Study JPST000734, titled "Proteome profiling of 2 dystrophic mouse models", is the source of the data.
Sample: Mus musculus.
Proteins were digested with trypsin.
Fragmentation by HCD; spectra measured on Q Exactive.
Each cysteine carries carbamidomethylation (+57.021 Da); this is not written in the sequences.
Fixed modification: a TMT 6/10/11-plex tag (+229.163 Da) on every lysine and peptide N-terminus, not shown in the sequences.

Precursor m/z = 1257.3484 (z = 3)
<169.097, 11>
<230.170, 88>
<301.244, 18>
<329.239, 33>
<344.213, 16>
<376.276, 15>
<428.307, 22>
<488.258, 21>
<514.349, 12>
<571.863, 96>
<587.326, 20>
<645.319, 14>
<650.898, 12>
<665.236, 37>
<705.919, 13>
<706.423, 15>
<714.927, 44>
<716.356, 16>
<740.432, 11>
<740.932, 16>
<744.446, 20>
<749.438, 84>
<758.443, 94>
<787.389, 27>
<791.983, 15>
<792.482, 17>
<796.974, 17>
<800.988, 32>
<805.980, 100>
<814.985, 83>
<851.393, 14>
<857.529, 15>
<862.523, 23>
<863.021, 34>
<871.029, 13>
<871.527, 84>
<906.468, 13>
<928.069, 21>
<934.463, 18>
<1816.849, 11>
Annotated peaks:
488.258	y4
587.326	y5 +V
1816.849	y17
329.239	b1 +V
428.307	b2 +V
514.349	b5^2 +IKE
571.863	b6^2 +D
650.898	b8^2 +GT
714.927	b9^2 +Q
758.443	b10^2 +S
814.985	b11^2 +L
871.527	b12^2 +I
928.069	b13^2 +I
851.393	y16-H2O^2
705.919	b9-H2O^2
749.438	b10-H2O^2
805.980	b11-H2O^2
862.523	b12-H2O^2
863.021	b12-NH3^2
301.244	a1
169.097	internal PA
230.170	cleaved tag
706.423	b9-H2O^2 isotope
Peptide: VVIKEDGTQSLIIVPASPSDSGEW[Oxidation]TVVAQNR 0.20; or VVIKEDGTQSLIIVPASP[Oxidation]SDSGEWTVVAQNR 0.05; or VVIKEDGTQSLIIVP[Oxidation]ASPSDSGEWTVVAQNR 0.05